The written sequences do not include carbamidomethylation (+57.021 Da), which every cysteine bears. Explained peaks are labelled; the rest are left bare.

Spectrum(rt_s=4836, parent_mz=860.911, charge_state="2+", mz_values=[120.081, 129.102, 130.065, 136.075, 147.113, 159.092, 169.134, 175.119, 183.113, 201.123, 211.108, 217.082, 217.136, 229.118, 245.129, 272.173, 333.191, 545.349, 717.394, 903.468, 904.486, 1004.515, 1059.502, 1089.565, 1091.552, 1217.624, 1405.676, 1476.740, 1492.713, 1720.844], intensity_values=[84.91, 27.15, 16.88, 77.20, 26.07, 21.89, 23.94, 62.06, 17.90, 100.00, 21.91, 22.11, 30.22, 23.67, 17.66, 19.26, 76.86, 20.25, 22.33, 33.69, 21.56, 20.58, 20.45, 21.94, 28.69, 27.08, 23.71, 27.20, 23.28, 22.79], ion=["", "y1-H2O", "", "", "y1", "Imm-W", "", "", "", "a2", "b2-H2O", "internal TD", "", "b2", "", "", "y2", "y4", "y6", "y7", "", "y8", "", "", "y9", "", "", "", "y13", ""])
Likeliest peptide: EVTDGQSTWGDVLWK 99%
Mods: none
Formula: C77H113N19O26
Monoisotopic mass: 1719.8104 Da
Explained intensity: 48%
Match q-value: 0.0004
Protein match: glycine--tRNA ligase (A0A3Q7FU99)
Location: 601-615
Measured neutral mass: 1719.807 Da

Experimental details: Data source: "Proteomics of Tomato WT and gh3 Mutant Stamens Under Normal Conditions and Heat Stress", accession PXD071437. Organism: Solanum lycopersicum. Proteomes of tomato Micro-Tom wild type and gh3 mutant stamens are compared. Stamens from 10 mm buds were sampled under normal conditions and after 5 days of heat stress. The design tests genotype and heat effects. Experimental condition: strain: Micro-Tom; material: stamens from 10 mm floral buds. The protein sample was treated with trypsin for digestion. Acquisition instrument: Q Exactive.